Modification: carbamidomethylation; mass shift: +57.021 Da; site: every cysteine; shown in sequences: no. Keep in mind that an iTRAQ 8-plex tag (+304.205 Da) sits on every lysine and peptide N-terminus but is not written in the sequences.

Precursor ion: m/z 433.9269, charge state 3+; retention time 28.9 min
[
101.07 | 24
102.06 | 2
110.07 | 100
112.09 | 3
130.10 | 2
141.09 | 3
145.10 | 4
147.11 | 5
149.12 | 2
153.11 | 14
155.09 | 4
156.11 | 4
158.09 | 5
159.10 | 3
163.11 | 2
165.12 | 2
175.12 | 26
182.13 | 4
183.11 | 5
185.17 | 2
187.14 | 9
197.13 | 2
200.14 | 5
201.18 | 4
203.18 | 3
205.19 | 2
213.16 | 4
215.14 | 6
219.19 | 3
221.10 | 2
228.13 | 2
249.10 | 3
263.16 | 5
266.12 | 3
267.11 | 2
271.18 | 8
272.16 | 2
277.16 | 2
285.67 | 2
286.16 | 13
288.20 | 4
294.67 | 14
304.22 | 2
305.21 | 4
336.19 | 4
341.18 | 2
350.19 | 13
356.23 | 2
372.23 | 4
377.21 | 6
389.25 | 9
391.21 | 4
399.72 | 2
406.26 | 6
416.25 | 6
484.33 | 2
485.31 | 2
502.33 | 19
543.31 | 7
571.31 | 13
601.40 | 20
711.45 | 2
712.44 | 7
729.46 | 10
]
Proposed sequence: EHQVLTLR
Chance of being right: 99%
Mods: only the fixed ones
Mass error: -1.9 ppm
Explained intensity: 74%
Cleavages seen: 6 of 7
Precursor neutral mass: 1298.759 Da
Residues the ladder does not order: E1-H2
Peak assignments:
mz,ion
101.07,Imm-Q
102.06,Imm-E
110.07,Imm-H
112.09,Imm-R-NH3
158.09,y1-NH3
175.12,y1
185.17,internal VL-CO
187.14,internal LT-CO
197.13,internal LT-H2O
200.14,internal QV-CO
213.16,internal VL
215.14,internal LT
228.13,internal QV
266.12,internal HQ
271.18,y2-NH3
277.16,b2-H2O^2
286.16,b2^2
288.20,y2
341.18,b3-H2O^2
350.19,b3^2
356.23,y6-H2O^2
372.23,y3-NH3
389.25,y3
391.21,b4-NH3^2
399.72,b4^2
406.26,a1
484.33,y4-H2O
502.33,y4
543.31,a2
571.31,b2
601.40,y5
711.45,y6-H2O
712.44,y6-NH3
729.46,y6

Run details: Taxon: Capra hircus. Experimental condition: strain: Anhui white goat; material: ovary; itraq mix: prepubertal and pubertal ovaries. The sample was digested using trypsin. The measurements were made on Q Exactive HF.